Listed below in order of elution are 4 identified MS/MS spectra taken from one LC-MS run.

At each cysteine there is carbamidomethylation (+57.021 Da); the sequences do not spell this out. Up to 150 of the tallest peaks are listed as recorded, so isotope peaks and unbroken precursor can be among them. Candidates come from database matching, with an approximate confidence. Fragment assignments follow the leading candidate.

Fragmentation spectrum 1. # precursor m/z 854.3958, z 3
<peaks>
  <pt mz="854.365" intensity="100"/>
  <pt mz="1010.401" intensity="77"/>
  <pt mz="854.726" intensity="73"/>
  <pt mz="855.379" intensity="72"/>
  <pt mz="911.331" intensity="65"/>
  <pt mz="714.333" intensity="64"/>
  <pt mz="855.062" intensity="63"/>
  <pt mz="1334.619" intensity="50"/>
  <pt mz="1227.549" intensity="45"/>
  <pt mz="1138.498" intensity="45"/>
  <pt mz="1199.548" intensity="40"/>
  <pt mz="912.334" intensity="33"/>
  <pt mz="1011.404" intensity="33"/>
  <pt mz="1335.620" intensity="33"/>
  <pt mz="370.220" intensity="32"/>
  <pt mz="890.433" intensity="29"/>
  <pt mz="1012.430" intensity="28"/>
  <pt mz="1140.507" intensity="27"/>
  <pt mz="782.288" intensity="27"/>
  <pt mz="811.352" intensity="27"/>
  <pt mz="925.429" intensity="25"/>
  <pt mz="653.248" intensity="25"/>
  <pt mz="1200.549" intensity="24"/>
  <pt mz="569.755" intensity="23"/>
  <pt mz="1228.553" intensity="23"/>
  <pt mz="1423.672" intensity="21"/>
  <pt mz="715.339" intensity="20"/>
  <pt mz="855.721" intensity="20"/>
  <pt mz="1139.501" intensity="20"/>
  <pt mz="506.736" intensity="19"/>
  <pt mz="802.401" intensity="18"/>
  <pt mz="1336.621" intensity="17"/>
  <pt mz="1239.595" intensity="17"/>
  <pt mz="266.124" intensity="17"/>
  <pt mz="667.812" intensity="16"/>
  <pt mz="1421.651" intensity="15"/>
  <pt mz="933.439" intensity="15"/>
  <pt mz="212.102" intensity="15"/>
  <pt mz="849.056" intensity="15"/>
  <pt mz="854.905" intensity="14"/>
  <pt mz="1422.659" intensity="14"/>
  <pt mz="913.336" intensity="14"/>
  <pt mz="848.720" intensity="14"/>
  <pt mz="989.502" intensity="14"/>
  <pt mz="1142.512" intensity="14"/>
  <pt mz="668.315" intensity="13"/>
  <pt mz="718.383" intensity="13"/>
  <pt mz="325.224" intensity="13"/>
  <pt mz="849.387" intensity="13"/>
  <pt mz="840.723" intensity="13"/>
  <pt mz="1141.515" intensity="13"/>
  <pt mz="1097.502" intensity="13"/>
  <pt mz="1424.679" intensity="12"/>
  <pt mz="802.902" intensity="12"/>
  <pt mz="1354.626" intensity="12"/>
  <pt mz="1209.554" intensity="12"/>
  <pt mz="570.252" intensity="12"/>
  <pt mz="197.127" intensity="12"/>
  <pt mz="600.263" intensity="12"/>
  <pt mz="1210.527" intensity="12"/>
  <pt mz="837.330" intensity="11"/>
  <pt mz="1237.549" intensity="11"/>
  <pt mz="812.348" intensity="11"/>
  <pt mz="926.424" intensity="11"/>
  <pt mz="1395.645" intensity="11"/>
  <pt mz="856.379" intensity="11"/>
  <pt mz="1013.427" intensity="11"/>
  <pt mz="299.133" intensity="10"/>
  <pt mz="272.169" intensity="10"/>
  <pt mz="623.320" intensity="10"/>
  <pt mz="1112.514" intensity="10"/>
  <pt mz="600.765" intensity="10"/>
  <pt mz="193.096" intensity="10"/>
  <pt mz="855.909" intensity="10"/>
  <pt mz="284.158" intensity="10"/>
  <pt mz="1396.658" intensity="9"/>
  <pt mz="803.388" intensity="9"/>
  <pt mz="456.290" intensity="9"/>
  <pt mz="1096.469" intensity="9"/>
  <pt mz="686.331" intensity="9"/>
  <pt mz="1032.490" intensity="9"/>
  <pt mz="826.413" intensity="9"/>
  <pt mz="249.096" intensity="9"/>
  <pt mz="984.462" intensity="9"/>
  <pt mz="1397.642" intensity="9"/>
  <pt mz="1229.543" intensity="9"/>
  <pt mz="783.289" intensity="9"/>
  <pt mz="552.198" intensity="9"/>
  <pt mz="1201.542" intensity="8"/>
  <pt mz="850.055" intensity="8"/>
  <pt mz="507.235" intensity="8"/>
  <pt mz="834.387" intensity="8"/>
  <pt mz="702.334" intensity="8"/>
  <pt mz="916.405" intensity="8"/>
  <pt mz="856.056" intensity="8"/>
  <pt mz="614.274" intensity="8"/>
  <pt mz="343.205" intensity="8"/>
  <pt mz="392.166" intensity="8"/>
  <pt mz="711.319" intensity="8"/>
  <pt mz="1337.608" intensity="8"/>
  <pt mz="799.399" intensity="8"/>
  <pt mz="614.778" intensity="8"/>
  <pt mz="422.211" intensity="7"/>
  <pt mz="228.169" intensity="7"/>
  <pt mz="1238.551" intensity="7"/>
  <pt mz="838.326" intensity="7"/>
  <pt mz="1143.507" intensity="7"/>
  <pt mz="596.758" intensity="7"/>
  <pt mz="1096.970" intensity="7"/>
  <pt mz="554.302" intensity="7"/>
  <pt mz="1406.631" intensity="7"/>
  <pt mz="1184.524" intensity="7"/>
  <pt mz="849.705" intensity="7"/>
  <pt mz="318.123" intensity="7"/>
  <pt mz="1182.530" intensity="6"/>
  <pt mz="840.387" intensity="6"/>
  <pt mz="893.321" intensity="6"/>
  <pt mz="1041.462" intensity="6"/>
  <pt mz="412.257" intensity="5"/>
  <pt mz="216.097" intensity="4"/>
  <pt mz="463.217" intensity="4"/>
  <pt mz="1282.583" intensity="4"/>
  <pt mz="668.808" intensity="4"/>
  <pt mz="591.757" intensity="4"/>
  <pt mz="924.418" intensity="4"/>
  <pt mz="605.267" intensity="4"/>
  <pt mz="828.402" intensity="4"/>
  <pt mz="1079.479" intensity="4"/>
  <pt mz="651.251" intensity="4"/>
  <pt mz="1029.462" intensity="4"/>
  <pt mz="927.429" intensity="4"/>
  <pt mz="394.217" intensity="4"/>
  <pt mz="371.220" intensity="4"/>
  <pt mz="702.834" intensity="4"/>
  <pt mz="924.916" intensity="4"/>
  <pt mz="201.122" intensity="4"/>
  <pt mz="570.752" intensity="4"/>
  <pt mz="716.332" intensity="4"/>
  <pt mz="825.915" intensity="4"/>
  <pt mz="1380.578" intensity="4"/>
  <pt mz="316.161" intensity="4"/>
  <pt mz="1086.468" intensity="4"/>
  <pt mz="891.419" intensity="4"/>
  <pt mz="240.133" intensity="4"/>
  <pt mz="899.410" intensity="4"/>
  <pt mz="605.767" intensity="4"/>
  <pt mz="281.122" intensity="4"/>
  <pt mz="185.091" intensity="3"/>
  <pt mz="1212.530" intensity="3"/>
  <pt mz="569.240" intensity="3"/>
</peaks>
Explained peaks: 1010.401 -> y8, 911.331 -> y7, 714.333 -> b6, 1334.619 -> y11, 1227.549 -> b11, 1138.498 -> y9, 1199.548 -> a11, 912.334 -> y7 isotope, 1011.404 -> y8 isotope, 1335.620 -> y11 isotope, 370.220 -> b3, 890.433 -> b16²⁺, 1140.507 -> b10, 782.288 -> y6, 925.429 -> b8, 653.248 -> y5, 1200.549 -> a11 isotope, 569.755 -> y9²⁺, 1228.553 -> b11 isotope, 1423.672 -> b13, 715.339 -> b6 isotope, 1139.501 -> y9 isotope, 506.736 -> b9²⁺, 1336.621 -> y11 2nd isotope, 667.812 -> y11²⁺, 1421.651 -> y12, 212.102 -> internal PN, 849.056 -> prec-NH3³⁺ isotope, 1422.659 -> y12 isotope, 913.336 -> y7 2nd isotope, 848.720 -> prec-NH3³⁺, 1142.512 -> b10 2nd isotope, 668.315 -> y11²⁺ isotope, 325.224 -> internal PVK, 849.387 -> prec-NH3³⁺ 2nd isotope, 1141.515 -> b10 isotope, 1424.679 -> b13 isotope, 1209.554 -> b11-H2O, 570.252 -> y9²⁺ isotope, 197.127 -> internal PV, 1210.527 -> b11-NH3, 1237.549 -> y10, 926.424 -> b8 isotope, 299.133 -> internal PNS, 284.158 -> internal SPV, 1096.469 -> y19²⁺, 783.289 -> y6 isotope, 552.198 -> y4, 1201.542 -> a11 2nd isotope, 507.235 -> b9²⁺ isotope, 702.334 -> y12-H2O²⁺, 614.274 -> b11²⁺, 392.166 -> y3, 711.319 -> y12²⁺, 614.778 -> b11²⁺ isotope, 228.169 -> internal VK, 1238.551 -> y10 isotope, 1143.507 -> b10 3rd isotope, 1096.970 -> y19²⁺ isotope, 554.302 -> b5, 1406.631 -> b13-NH3, 318.123 -> y2-NH3, 893.321 -> y7-H2O, 412.257 -> internal SPVK, 216.097 -> internal SQ, 463.217 -> b8²⁺, 924.418 -> y16²⁺, 605.267 -> b11-H2O²⁺, 927.429 -> b8 2nd isotope, 371.220 -> b3 isotope, 702.834 -> y12-H2O²⁺ isotope, 924.916 -> y16²⁺ isotope, 570.752 -> y9²⁺ 2nd isotope, 825.915 -> b15²⁺, 605.767 -> b11-H2O²⁺ isotope, 281.122 -> internal PNS-H2O, 185.091 -> internal PS
Leading candidate: [Carbamyl]-GLRPSCPNSQSPVKVEETCGCR - 0.99
Modifications: carbamylation on the N-terminus
Organism: Homo sapiens

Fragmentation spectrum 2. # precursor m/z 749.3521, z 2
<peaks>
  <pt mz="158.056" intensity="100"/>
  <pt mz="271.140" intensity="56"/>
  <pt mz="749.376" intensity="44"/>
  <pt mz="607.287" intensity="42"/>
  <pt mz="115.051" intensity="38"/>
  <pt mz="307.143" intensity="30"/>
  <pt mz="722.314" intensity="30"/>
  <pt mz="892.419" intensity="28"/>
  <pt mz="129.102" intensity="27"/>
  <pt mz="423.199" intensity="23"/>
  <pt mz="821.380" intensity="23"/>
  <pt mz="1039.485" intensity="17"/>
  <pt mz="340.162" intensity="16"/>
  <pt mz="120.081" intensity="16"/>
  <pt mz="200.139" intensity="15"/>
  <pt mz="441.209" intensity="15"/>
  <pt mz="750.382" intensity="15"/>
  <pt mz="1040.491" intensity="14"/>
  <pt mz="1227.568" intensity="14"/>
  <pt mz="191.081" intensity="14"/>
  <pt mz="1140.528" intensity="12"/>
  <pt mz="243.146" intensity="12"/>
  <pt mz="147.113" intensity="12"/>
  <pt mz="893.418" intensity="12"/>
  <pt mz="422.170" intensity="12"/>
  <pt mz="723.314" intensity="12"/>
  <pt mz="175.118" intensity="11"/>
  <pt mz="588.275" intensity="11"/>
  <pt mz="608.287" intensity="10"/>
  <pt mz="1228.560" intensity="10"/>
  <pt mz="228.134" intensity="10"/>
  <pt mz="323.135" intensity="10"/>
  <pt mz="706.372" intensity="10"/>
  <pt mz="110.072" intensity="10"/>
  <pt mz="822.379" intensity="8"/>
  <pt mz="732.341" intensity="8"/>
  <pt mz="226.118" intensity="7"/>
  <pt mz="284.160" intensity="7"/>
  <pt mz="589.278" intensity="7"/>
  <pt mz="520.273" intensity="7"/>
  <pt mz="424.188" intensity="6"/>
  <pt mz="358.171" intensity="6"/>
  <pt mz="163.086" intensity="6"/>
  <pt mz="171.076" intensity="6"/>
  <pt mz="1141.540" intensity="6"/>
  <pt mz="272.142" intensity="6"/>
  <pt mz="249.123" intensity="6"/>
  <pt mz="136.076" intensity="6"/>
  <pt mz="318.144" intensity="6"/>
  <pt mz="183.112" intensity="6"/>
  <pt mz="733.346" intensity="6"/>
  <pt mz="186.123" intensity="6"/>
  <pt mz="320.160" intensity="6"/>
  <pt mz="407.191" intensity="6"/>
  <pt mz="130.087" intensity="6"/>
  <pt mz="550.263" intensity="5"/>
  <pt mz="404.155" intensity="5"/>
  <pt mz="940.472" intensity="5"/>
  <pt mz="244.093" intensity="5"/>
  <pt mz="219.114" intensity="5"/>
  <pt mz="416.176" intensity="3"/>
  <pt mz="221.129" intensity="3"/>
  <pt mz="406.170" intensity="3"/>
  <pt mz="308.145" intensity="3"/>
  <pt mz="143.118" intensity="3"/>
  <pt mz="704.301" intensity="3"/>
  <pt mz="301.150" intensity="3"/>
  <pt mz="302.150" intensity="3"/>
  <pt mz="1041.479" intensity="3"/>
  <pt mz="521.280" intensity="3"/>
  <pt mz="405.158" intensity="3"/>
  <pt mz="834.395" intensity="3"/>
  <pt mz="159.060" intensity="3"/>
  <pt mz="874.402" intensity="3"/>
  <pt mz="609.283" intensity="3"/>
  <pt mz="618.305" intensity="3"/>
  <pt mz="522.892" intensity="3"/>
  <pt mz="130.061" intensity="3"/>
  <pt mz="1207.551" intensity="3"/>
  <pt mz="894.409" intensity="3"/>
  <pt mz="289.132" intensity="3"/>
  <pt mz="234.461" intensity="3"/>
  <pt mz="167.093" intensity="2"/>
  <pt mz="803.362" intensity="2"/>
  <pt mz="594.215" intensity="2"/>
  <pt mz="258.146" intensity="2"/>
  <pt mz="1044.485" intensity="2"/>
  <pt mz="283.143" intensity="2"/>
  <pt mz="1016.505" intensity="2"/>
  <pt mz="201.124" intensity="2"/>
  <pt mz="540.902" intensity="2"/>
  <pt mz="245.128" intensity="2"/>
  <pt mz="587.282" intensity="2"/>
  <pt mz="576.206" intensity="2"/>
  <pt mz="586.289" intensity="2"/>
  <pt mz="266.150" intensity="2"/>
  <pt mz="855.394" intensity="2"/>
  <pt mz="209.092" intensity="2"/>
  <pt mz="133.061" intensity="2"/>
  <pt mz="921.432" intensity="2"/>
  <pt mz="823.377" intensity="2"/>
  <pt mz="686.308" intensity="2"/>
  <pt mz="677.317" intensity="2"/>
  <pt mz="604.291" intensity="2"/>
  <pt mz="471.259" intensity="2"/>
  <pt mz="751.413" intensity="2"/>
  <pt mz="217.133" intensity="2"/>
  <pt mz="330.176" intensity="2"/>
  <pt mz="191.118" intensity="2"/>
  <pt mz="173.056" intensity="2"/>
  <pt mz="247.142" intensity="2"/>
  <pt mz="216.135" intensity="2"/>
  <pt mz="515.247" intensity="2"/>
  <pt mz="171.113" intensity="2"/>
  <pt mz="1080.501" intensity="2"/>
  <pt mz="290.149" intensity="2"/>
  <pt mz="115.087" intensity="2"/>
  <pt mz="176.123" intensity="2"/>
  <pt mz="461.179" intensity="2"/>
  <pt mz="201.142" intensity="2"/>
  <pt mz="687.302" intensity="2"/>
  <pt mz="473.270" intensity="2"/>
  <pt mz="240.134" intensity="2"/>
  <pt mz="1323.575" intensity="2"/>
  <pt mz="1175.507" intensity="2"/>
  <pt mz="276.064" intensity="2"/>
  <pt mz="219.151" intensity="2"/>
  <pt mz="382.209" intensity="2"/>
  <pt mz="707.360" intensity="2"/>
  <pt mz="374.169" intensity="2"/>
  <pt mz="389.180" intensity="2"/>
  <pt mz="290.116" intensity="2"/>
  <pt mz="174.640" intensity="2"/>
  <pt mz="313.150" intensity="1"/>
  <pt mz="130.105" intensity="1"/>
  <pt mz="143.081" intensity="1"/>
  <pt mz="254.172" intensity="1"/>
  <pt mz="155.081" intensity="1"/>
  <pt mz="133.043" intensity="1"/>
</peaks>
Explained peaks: 158.056 -> b1, 271.140 -> b2, 607.287 -> y5, 307.143 -> y2, 722.314 -> y6, 892.419 -> y8, 129.102 -> y1-H2O, 821.380 -> y7, 1039.485 -> y9, 340.162 -> b3-H2O, 120.081 -> immonium F, 441.209 -> b4-H2O, 1040.491 -> y9 isotope, 1227.568 -> y11, 1140.528 -> y10, 243.146 -> a2, 147.113 -> y1, 893.418 -> y8 isotope, 422.170 -> y3, 723.314 -> y6 isotope, 588.275 -> b5-H2O, 608.287 -> y5 isotope, 822.379 -> y7 isotope, 589.278 -> b5-H2O isotope, 358.171 -> b3, 1141.540 -> y10 isotope, 272.142 -> b2 isotope, 249.123 -> internal TF, 183.112 -> internal LS-H2O, 186.123 -> internal GK, 320.160 -> internal TFA, 407.191 -> internal STFA, 130.087 -> y1-NH3, 550.263 -> y4, 404.155 -> y3-H2O, 219.114 -> internal FA, 416.176 -> internal DGKD, 221.129 -> internal TF-CO, 308.145 -> y2 isotope, 143.118 -> internal AV-CO, 704.301 -> y6-H2O, 301.150 -> internal DGK, 302.150 -> internal TFA-H2O, 405.158 -> y3-H2O isotope, 159.060 -> b1 isotope, 874.402 -> b8-NH3, 130.061 -> a1, 289.132 -> y2-H2O, 803.362 -> y7-H2O, 201.124 -> internal LS, 587.282 -> b11-H2O²⁺, 823.377 -> y7 2nd isotope, 677.317 -> b6, 330.176 -> a3, 191.118 -> internal FA-CO, 173.056 -> internal DG, 171.113 -> internal AV, 461.179 -> internal GKDC, 276.064 -> internal DC, 290.116 -> y2-NH3, 130.105 -> y1-H2O isotope, 133.043 -> immonium C(cam)
Leading candidate: [Carbamyl]-NLSTFAVDGKDCK - 0.99
Modifications: carbamylation on the N-terminus
Organism: Homo sapiens

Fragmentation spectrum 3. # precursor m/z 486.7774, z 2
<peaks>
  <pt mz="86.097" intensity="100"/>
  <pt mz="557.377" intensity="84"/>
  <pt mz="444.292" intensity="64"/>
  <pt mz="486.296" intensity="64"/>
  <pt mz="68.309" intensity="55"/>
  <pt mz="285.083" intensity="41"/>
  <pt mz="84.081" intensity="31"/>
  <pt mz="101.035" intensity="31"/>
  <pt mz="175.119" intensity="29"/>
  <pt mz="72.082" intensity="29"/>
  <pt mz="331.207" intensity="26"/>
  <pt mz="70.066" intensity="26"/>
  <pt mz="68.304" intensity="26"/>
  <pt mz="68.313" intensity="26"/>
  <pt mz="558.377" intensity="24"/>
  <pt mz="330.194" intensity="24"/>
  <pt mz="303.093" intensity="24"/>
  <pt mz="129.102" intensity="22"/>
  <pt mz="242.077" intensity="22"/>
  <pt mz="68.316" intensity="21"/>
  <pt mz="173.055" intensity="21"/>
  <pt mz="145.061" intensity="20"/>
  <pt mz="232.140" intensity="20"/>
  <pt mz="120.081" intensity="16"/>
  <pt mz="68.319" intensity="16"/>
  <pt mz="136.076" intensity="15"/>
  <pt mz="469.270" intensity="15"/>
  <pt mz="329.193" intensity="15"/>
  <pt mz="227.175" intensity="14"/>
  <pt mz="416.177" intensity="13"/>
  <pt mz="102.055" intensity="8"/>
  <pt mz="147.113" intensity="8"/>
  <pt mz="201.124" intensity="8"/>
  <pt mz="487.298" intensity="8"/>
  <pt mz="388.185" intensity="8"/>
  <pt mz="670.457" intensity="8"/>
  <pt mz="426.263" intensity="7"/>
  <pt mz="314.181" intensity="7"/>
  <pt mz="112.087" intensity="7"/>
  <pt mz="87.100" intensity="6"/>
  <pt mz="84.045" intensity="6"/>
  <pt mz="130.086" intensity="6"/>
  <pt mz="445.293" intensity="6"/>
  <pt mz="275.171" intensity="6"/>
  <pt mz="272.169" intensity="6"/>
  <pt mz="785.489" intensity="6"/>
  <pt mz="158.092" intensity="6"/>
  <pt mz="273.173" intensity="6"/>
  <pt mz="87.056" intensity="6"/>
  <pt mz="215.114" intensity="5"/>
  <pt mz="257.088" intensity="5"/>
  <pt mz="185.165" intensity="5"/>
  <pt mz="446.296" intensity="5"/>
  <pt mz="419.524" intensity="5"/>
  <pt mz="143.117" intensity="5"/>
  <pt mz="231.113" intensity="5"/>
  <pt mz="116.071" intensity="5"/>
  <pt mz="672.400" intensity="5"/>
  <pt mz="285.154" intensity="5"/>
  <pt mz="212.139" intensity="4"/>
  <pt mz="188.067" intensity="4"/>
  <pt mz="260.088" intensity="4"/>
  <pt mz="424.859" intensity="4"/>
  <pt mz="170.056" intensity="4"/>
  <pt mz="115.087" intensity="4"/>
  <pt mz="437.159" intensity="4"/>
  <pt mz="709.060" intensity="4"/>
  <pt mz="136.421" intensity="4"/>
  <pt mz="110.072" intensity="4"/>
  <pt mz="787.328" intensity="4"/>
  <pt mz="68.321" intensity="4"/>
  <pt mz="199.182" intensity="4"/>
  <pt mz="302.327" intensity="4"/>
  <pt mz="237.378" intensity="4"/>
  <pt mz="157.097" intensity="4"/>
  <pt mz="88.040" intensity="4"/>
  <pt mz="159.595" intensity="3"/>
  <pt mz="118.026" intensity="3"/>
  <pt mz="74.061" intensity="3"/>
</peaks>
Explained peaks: 86.097 -> immonium L/I, 557.377 -> y5, 444.292 -> y4, 285.083 -> b3-H2O, 101.035 -> b1, 175.119 -> y1, 72.082 -> immonium V, 331.207 -> y3, 558.377 -> y5 isotope, 303.093 -> b3, 129.102 -> internal VG-CO, 232.140 -> y2, 227.175 -> internal II, 416.177 -> b4, 388.185 -> a4, 670.457 -> y6, 314.181 -> y3-NH3, 112.087 -> immonium R-NH3, 87.100 -> immonium L/I isotope, 445.293 -> y4 isotope, 785.489 -> y7, 158.092 -> y1-NH3, 215.114 -> y2-NH3, 188.067 -> b2, 170.056 -> b2-H2O, 199.182 -> internal II-CO, 157.097 -> internal VG, 88.040 -> immonium D
Leading candidate: [Carbamyl]-GSDIIIVGR - 0.99
Modifications: carbamylation on the N-terminus
Organism: Homo sapiens

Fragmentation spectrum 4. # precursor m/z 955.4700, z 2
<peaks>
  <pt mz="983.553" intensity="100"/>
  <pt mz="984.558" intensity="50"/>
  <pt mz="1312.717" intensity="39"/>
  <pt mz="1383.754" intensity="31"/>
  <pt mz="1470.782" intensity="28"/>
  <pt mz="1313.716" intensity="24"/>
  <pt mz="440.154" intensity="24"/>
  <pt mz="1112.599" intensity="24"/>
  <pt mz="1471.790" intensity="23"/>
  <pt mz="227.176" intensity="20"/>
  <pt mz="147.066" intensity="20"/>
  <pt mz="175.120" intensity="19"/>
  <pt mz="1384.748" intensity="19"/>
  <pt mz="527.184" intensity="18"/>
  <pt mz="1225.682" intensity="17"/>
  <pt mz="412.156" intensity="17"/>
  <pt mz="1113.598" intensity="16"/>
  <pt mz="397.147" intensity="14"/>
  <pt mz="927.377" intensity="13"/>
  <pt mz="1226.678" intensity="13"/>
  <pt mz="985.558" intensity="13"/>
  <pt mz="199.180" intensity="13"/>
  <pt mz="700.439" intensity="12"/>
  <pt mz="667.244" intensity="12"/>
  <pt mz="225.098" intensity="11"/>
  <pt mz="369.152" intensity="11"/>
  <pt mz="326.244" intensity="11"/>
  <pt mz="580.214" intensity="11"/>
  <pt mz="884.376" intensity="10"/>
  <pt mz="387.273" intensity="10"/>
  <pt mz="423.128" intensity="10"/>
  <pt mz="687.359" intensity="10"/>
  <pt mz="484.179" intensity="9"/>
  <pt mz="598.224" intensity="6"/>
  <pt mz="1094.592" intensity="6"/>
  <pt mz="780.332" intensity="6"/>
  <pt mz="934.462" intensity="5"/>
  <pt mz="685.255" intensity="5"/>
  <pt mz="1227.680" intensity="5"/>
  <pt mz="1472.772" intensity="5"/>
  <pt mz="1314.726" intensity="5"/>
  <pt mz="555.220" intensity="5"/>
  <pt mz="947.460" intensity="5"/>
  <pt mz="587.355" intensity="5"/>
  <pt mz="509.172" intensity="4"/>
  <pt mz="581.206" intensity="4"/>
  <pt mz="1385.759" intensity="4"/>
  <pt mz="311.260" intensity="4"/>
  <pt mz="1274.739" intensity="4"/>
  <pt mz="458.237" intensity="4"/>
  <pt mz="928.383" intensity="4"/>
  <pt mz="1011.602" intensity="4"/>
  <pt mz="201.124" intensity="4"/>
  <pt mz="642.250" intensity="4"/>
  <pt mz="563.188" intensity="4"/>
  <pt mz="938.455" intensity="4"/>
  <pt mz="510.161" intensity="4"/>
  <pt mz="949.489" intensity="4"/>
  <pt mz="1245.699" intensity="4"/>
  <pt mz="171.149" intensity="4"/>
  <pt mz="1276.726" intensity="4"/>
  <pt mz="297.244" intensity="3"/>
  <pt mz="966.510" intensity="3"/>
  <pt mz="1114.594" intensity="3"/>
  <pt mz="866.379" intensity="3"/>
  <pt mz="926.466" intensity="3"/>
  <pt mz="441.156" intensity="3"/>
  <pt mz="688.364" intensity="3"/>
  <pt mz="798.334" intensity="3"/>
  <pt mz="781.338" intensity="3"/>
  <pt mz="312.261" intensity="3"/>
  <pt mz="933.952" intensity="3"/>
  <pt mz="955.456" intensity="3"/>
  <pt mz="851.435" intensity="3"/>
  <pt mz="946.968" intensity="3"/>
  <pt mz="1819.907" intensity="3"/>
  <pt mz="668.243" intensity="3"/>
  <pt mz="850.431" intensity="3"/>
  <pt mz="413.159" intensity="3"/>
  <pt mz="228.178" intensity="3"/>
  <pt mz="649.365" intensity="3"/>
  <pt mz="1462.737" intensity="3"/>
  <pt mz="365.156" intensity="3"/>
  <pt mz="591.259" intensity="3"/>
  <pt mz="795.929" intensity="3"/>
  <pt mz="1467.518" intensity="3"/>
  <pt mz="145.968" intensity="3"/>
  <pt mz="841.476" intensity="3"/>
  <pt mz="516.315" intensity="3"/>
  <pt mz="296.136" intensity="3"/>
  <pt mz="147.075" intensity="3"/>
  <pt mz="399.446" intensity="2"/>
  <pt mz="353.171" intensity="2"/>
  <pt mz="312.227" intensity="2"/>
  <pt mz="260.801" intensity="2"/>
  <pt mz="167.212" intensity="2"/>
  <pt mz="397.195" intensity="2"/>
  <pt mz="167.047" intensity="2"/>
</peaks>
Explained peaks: 983.553 -> y9, 984.558 -> y9 isotope, 1312.717 -> y12, 1383.754 -> y13, 1470.782 -> y14, 1313.716 -> y12 isotope, 440.154 -> b4, 1112.599 -> y10, 1471.790 -> y14 isotope, 175.120 -> y1, 1384.748 -> y13 isotope, 527.184 -> b5, 1225.682 -> y11, 412.156 -> a4, 1113.598 -> y10 isotope, 927.377 -> b9, 1226.678 -> y11 isotope, 985.558 -> y9 2nd isotope, 700.439 -> y6, 667.244 -> b7-H2O, 225.098 -> internal HS, 580.214 -> b6-H2O, 387.273 -> y3, 598.224 -> b6, 1094.592 -> y10-H2O, 780.332 -> b8-H2O, 685.255 -> b7, 1227.680 -> y11 2nd isotope, 1314.726 -> y12 2nd isotope, 587.355 -> y5, 509.172 -> b5-H2O, 1385.759 -> y13 2nd isotope, 928.383 -> b9 isotope, 201.124 -> internal SL, 1114.594 -> y10 2nd isotope, 441.156 -> b4 isotope, 798.334 -> b8, 781.338 -> b8-H2O isotope, 668.243 -> b7-H2O isotope, 413.159 -> a4 isotope, 516.315 -> y4, 296.136 -> internal HSA
Leading candidate: [Carbamyl]-GSDHSASLEPGELAELVR - 0.99
Modifications: carbamylation on the N-terminus
Organism: Homo sapiens

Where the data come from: Source organism: Homo sapiens. The sample: material: lung tissue; clinical group: lung squamous cell carcinoma tumor; method: label-free LC-MS/MS, Q Exactive, basic reversed-phase fractionation; fraction: bRPLC fraction 09. enzyme=trypsin. Fragmentation mode: HCD.